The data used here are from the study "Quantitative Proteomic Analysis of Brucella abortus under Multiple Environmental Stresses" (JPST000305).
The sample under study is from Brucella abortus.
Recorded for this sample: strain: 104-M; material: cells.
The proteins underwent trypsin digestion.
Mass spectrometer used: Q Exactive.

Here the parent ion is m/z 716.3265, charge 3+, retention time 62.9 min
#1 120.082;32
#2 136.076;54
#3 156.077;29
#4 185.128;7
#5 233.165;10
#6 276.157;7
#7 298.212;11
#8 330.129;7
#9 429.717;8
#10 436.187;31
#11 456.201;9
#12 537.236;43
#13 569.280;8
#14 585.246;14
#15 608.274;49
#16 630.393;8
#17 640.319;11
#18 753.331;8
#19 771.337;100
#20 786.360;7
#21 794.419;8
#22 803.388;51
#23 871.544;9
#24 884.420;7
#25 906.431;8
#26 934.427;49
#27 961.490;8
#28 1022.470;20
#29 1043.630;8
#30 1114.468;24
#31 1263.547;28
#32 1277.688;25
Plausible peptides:
- NFGHLAYMVDDIYATC(cam)EK, 0.99
Mods: carbamidomethylation on C16 | Chemical formula: C95H139N23O30S2 | Theoretical neutral mass: 2145.9500 Da | Intensity explained: 78% | Bond coverage: 12 of 17 | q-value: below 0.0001
Interpreted peaks:
#1 120.082;32 <imm F>
#2 136.076;54 <imm Y>
#3 156.077;29 <?>
#4 185.128;7 <internal LA>
#5 233.165;10 <?>
#6 276.157;7 <y2>
#7 298.212;11 <?>
#8 330.129;7 <internal VDD>
#9 429.717;8 <?>
#10 436.187;31 <y3>
#11 456.201;9 <b4>
#12 537.236;43 <y4>
#13 569.280;8 <b5>
#14 585.246;14 <?>
#15 608.274;49 <y5>
#16 630.393;8 <?>
#17 640.319;11 <b6>
#18 753.331;8 <y6-H2O>
#19 771.337;100 <y6>
#20 786.360;7 <b7-NH3>
#21 794.419;8 <?>
#22 803.388;51 <b7>
#23 871.544;9 <?>
#24 884.420;7 <y7>
#25 906.431;8 <a8>
#26 934.427;49 <b8>
#27 961.490;8 <?>
#28 1022.470;20 <?>
#29 1043.630;8 <?>
#30 1114.468;24 <y9>
#31 1263.547;28 <b11>
#32 1277.688;25 <?>